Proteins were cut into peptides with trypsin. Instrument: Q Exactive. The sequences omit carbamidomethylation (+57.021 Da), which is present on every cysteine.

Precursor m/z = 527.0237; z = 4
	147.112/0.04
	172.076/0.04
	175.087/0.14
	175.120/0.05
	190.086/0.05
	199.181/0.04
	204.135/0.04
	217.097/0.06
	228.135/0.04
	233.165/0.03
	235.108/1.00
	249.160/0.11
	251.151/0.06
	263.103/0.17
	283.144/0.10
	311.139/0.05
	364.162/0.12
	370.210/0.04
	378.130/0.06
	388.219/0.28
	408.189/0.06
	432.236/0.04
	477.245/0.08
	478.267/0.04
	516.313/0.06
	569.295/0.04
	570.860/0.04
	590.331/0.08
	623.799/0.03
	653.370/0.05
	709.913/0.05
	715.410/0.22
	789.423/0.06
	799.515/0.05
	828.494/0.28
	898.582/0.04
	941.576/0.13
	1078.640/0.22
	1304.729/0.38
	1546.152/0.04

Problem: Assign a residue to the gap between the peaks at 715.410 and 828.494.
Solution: Gap: 113.084 | Match: leucine or isoleucine (L/I) | Residue mass: 113.084

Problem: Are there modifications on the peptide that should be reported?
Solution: No reportable modification.

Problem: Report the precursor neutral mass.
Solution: 2104.066 Da, from (m/z − 1.00728) × 4.

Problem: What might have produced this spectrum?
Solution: DFDFYLPEHLIAQKPSGK [secure, 99%]

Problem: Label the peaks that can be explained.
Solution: 147.112 y1 | 204.135 y2 | 235.108 a2 | 251.151 internal HL | 263.103 b2 | 283.144 internal FY-28 | 311.139 internal FY | 364.162 internal PEH | 370.210 y4-18 | 378.130 b3 | 388.219 y4 | 477.245 internal LPEH | 516.313 y5 | 590.331 internal PEHLI | 715.410 y7 | 828.494 y8 | 941.576 y9 | 1078.640 y10 | 1304.729 y12

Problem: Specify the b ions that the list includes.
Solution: b2 and b3.

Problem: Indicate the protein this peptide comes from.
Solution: S-adenosylmethionine:tRNA ribosyltransferase-isomerase (queA, A0A0B7GQ30, Treponema phagedenis), residues 5 to 22.

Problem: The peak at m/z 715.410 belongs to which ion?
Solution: m/z: 715.410 | Ion: y7 | Description: the last 7 residues (AQKPSGK), charge 1+

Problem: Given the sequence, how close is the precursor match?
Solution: From the calculated m/z, 527.0230, an error of +1.3 ppm follows.